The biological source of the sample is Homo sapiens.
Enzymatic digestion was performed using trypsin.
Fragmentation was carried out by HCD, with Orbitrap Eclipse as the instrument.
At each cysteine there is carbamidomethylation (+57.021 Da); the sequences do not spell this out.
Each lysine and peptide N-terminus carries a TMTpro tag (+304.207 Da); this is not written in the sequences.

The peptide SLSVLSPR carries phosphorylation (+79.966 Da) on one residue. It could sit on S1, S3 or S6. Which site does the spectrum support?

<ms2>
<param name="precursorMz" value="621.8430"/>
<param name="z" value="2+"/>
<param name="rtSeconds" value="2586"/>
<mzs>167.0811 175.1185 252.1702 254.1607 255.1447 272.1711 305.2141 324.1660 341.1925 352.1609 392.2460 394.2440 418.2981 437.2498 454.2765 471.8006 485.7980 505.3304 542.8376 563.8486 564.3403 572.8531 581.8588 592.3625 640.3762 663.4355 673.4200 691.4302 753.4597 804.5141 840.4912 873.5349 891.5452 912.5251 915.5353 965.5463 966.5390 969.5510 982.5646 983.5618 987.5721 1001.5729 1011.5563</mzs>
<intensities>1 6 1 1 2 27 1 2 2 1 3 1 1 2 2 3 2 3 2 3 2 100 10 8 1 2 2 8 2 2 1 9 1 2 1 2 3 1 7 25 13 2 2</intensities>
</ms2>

The evidence from b3 at 592.3625, b4 at 691.4302 and b5 at 804.5141 fits S6 and not S3. S6, not S1, is consistent with b1 at 392.2460, b3 at 592.3625 and b4 at 691.4302. S6 is the site: SLSVLS(ph)PR.

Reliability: confident, 99%
What each peak is: y1 = 175.1185 | y2-H2O = 254.1607 | y2-NH3 = 255.1447 | y2 = 272.1711 | intact tag = 305.2141 | y3-H3PO4 = 341.1925 | b1 = 392.2460 | y4-H3PO4 = 454.2765 | b2 = 505.3304 | precursor-H3PO4^2 = 572.8531 | b3 = 592.3625 | y6-H3PO4 = 640.3762 | a4 = 663.4355 | b4-H2O = 673.4200 | b4 = 691.4302 | y7-H3PO4 = 753.4597 | b5 = 804.5141 | b6-H3PO4 = 873.5349